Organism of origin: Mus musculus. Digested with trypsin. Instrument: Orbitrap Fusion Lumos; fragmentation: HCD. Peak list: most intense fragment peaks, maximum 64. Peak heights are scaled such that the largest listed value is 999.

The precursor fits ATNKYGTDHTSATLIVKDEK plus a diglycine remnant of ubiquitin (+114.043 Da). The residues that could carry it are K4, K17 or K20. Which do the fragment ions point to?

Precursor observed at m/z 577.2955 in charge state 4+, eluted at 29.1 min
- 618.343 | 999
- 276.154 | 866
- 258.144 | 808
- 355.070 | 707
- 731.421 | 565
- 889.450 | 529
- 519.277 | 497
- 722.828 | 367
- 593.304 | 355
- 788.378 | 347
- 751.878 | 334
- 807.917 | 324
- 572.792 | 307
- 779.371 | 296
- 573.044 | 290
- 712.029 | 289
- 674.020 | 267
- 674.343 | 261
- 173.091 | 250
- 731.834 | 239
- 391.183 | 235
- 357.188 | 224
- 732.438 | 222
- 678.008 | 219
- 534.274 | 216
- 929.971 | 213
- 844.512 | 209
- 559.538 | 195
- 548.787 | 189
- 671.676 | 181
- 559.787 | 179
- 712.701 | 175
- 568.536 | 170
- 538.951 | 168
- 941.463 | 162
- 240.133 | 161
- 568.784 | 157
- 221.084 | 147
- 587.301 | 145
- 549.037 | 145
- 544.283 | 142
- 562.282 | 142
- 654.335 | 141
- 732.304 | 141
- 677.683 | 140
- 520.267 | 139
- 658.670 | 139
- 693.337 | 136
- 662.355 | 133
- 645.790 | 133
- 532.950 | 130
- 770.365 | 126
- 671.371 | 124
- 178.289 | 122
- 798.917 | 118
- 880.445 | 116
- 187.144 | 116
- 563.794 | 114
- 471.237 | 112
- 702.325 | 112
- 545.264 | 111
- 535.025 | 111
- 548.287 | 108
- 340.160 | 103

The modification is located at K4, i.e. ATNK(gg)YGTDHTSATLIVKDEK. On the basis of y5 at 618.343, y6 at 731.421 and y16 2+ at 889.450, the site that fits is K4, not K17. The modification must be on K4, not on K20, to fit y2 at 276.154, y5 at 618.343 and y6 at 731.421.

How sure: confident
Identified fragments: 173.09: b2; 258.14: y2-H2O; 276.15: y2; 357.19: int. NK(gg); 391.18: y3; 519.28: y4; 534.27: y18 4+; 538.95: y15 3+; 559.54: y19 4+; 559.79: y19 4+ M+1; 572.79: precursor-H2O 4+; 573.04: precursor-NH3 4+; 593.30: y16 3+; 618.34: y5; 645.79: b11 2+; 662.36: y12-H2O 2+; 671.37: y12 2+; 674.02: y17 3+; 677.68: b18 3+; 712.03: y18 3+; 722.83: b13-H2O 2+; 731.42: y6; 731.83: b13 2+; 779.37: b14-H2O 2+; 788.38: b14 2+; 798.92: y15-H2O 2+; 807.92: y15 2+; 844.51: y7; 880.45: y16-H2O 2+; 889.45: y16 2+